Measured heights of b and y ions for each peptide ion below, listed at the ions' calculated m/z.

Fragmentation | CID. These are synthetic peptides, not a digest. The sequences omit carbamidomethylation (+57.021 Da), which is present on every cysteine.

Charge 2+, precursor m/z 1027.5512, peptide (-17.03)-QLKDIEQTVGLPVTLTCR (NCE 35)
BEGIN PEAKS
335.150   1 (y2),
353.218   1 (b3),
436.197   5 (y3),
468.245   10 (b4),
549.281   4 (y4),
581.329   7 (b5),
650.329   13 (y5),
710.372   5 (b6),
749.397   2 (y6),
793.932   1 (y14++),
838.430   6 (b7),
846.450   100 (y7),
915.493   4 (y16++),
939.478   2 (b8),
940.495   2 (b17++),
959.534   12 (y8),
1016.556   35 (y9),
1038.547   3 (b9),
1095.568   2 (b10),
1115.624   21 (y10),
1208.652   12 (b11),
1216.672   20 (y11),
1344.730   13 (y12),
1404.773   3 (b13),
1473.773   10 (y13),
1586.857   3 (y14),
1618.905   1 (b15),
1701.884   2 (y15)
END PEAKS

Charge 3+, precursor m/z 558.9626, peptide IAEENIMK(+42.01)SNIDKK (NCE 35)
BEGIN PEAKS
185.128   4 (b2),
275.208   2 (y2),
503.319   2 (y4),
617.362   3 (y5),
681.358   8 (y11++),
745.880   100 (y12++),
781.398   56 (y13++)
END PEAKS

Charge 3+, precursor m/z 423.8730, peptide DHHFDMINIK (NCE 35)
BEGIN PEAKS
130.602   5 (y2++),
147.113   10 (y1),
187.624   2 (y3++),
195.580   2 (b3++),
244.166   5 (y4++),
253.093   15 (b2),
260.197   8 (y2),
269.114   13 (b4++),
309.686   13 (y5++),
326.627   100 (b5++),
367.199   2 (y6++),
374.240   43 (y3),
390.152   43 (b3),
392.148   16 (b6++),
440.733   17 (y7++),
448.690   13 (b7++),
487.324   63 (y4),
505.711   39 (b8++),
509.263   20 (y8++),
537.220   6 (b4),
562.253   6 (b9++),
577.792   2 (y9++),
618.364   75 (y5),
652.247   20 (b5),
733.391   29 (y6),
783.288   13 (b6),
880.460   2 (y7),
896.372   4 (b7),
1010.415   6 (b8)
END PEAKS

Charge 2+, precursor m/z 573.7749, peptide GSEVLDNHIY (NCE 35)
BEGIN PEAKS
182.081   20 (y1),
274.103   16 (b3),
295.165   5 (y2),
373.172   35 (b4),
387.693   3 (y6++),
426.696   5 (b8++),
432.224   7 (y3),
483.238   15 (b9++),
486.256   45 (b5),
501.748   18 (y8++),
545.264   14 (y9++),
546.267   27 (y4),
601.283   11 (b6),
661.294   100 (y5),
715.326   4 (b7),
774.378   97 (y6),
852.385   15 (b8),
873.446   33 (y7),
965.469   58 (b9),
1002.489   3 (y8)
END PEAKS

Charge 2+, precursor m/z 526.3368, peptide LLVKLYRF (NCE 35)
BEGIN PEAKS
166.086   9 (y1),
227.175   44 (b2),
227.673   16 (b4++),
322.187   7 (y2),
326.244   10 (b3),
363.719   23 (y5++),
413.253   83 (y6++),
443.797   65 (b7++),
454.339   5 (b4),
469.795   33 (y7++),
485.251   46 (y3),
567.423   14 (b5),
598.335   100 (y4),
726.430   75 (y5),
730.486   4 (b6),
825.498   55 (y6),
886.587   8 (b7),
938.582   1 (y7)
END PEAKS

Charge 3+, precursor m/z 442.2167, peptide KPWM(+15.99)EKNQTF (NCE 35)
BEGIN PEAKS
166.086   14 (y1),
226.155   4 (b2),
267.134   2 (y2),
344.660   2 (b5++),
408.707   3 (b6++),
529.758   9 (b8++),
550.247   7 (y8++),
580.282   100 (b9++)
END PEAKS

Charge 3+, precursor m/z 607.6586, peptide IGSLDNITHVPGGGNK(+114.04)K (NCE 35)
BEGIN PEAKS
258.145   7 (b3),
337.683   3 (y6++),
371.229   5 (b4),
386.209   100 (y7++),
389.251   1 (y2),
435.743   8 (y8++),
476.248   23 (b9++),
486.256   9 (b5),
503.294   4 (y3),
504.273   4 (y9++),
525.783   32 (b10++),
554.797   24 (y10++),
560.315   4 (y4),
574.309   7 (b11++),
600.299   2 (b6),
617.337   6 (y5),
659.841   3 (b14++),
668.360   28 (y12++),
674.358   16 (y6),
713.383   2 (b7),
716.863   5 (b15++),
725.873   37 (y13++),
771.411   90 (y7),
782.416   17 (y14++),
814.430   2 (b8),
825.932   32 (y15++),
837.932   5 (b16++),
854.442   47 (y16++),
870.479   2 (y8),
951.489   7 (b9),
1050.558   24 (b10),
1108.586   1 (y10)
END PEAKS

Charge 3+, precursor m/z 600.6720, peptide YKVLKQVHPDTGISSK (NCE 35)
BEGIN PEAKS
292.166   11 (b2),
321.177   2 (y3),
391.234   8 (b3),
402.709   15 (y8++),
471.238   3 (y9++),
491.282   2 (y5),
498.803   12 (b8++),
504.318   6 (b4),
520.772   2 (y10++),
584.801   5 (y11++),
592.330   8 (y6),
632.413   2 (b5),
648.849   12 (y12++),
655.367   2 (b11++),
683.878   3 (b12++),
705.391   50 (y13++),
707.357   4 (y7),
740.420   5 (b13++),
754.925   100 (y14++),
760.472   2 (b6),
783.936   3 (b14++),
804.410   39 (y8),
818.973   8 (y15++),
827.452   8 (b15++),
859.540   2 (b7),
941.469   6 (y9),
996.599   8 (b8),
1040.537   3 (y10),
1168.596   2 (y11)
END PEAKS

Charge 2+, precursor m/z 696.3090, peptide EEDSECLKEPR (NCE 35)
BEGIN PEAKS
272.172   100 (y2),
401.214   26 (y3),
509.753   52 (y8++),
529.309   19 (y4),
567.266   31 (y9++),
631.788   12 (y10++),
642.393   12 (y5),
750.225   5 (b6),
802.424   21 (y6),
863.309   7 (b7),
931.467   7 (y7),
991.404   10 (b8),
1018.499   12 (y8),
1120.446   79 (b9),
1133.526   7 (y9)
END PEAKS

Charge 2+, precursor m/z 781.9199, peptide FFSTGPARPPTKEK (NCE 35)
BEGIN PEAKS
276.155   6 (y2),
295.144   12 (b2),
382.176   7 (b3),
404.250   4 (y3),
463.775   1 (y8++),
483.224   2 (b4),
505.298   3 (y4),
512.301   9 (y9++),
529.775   3 (b10++),
540.245   12 (b5),
580.298   3 (b11++),
591.336   21 (y11++),
602.351   4 (y5),
634.852   64 (y12++),
637.298   4 (b6),
644.346   6 (b12++),
699.404   99 (y6),
708.335   73 (b7),
855.505   20 (y7),
864.436   100 (b8),
926.542   4 (y8),
961.489   3 (b9),
1023.595   62 (y9),
1080.616   42 (y10),
1159.589   14 (b11),
1181.664   16 (y11),
1268.696   27 (y12),
1287.684   36 (b12),
1416.727   8 (b13)
END PEAKS

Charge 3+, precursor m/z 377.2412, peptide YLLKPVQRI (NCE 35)
BEGIN PEAKS
277.155   19 (b2),
306.695   3 (y5++),
416.262   2 (y3),
427.285   100 (y7++),
483.827   34 (y8++),
612.383   22 (y5)
END PEAKS

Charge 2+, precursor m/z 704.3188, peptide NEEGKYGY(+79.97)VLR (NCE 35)
BEGIN PEAKS
244.093   7 (b2),
288.203   3 (y2),
344.165   1 (y5++),
361.161   3 (b6++),
373.135   12 (b3),
387.271   7 (y3),
430.157   5 (b4),
489.744   5 (y7++),
511.187   1 (b8++),
518.255   16 (y8++),
558.252   7 (b5),
560.721   1 (b9++),
582.776   20 (y9++),
617.263   1 (b10++),
630.301   7 (y4),
647.297   6 (y10++),
687.323   72 (y5),
721.315   11 (b6),
778.337   2 (b7),
850.386   100 (y6),
978.481   10 (y7),
1021.366   4 (b8),
1035.502   39 (y8),
1120.435   2 (b9),
1164.545   6 (y9),
1233.519   8 (b10)
END PEAKS

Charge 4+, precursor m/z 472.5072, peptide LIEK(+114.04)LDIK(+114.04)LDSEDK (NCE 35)
BEGIN PEAKS
147.113   1 (y1),
227.175   38 (b2),
239.611   4 (y4++),
262.140   13 (y2),
297.124   5 (y5++),
299.682   5 (b4++),
353.666   13 (y6++),
356.218   50 (b3),
391.182   8 (y3),
392.863   5 (y9+++),
394.568   22 (b8+++),
413.737   39 (b6++),
430.558   5 (y10+++),
432.262   17 (b9+++),
478.214   16 (y4),
499.615   6 (b11+++),
511.270   8 (y11+++),
531.277   62 (y8++),
542.630   20 (b12+++),
554.284   100 (y12+++),
588.791   54 (y9++),
591.348   25 (b8++),
591.979   50 (y13+++),
593.241   41 (y5),
598.356   8 (b4),
645.333   12 (y10++),
647.890   9 (b9++),
705.404   3 (b10++),
706.325   20 (y6),
711.440   5 (b5),
748.920   3 (b11++),
766.402   1 (y11++),
813.441   3 (b12++),
826.467   8 (b6),
948.463   2 (y7)
END PEAKS